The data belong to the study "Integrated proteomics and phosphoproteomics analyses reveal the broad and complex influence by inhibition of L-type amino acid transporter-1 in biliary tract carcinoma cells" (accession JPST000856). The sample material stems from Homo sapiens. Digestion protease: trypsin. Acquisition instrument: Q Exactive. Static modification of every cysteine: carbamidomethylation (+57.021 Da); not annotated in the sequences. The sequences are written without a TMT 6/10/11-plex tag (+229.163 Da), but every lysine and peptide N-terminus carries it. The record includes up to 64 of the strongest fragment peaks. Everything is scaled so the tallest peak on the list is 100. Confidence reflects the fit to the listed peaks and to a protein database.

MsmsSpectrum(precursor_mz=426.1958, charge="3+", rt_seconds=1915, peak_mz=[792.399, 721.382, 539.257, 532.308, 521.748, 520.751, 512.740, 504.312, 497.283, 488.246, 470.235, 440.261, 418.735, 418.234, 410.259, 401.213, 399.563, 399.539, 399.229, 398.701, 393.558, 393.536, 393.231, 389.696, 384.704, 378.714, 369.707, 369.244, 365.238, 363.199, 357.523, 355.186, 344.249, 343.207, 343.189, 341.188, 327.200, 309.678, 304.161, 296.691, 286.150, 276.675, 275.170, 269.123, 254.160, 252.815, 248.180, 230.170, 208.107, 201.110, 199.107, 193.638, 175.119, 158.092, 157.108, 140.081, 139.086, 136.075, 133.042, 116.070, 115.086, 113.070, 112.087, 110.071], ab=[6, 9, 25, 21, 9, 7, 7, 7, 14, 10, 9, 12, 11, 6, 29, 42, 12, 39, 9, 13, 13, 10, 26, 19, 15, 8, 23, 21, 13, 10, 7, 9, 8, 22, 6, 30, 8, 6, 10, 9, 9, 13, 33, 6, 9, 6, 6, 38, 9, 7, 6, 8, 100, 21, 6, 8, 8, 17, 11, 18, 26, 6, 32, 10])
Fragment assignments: 175.119 y1 +R, 304.161 y2 +E, 401.213 y3 +P, 201.110 y3²⁺, 393.231 b1 +Y, 275.170 b2²⁺ +R, 355.186 b3²⁺ +C, 157.108 y1-H2O, 158.092 y1-NH3, 286.150 y2-H2O, 470.235 y4-H3PO4, 532.308 b2-NH3, 389.696 b4-H3PO4²⁺, 365.238 a1, 393.536 precursor-H3PO4³⁺, 112.087 immonium R-NH3, 133.042 immonium C(cam), 136.075 immonium Y, 230.170 tag ion
Peptide candidates:
#1 YRCS(ph)PER, probability 99%
PTMs: phosphorylation on S4; Elemental formula: C47[13C]4H83N15[15N]O18PS; Share of listed intensity explained: 44%; Bond coverage: 6 of 6; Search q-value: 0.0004; Source protein: Pleckstrin homology domain-containing family G member 3 (PLEKHG3, A1L390); Residues: 420-426; Taxon: Homo sapiens; Measured neutral mass: 1275.566 Da; Residues whose order the peaks leave open: none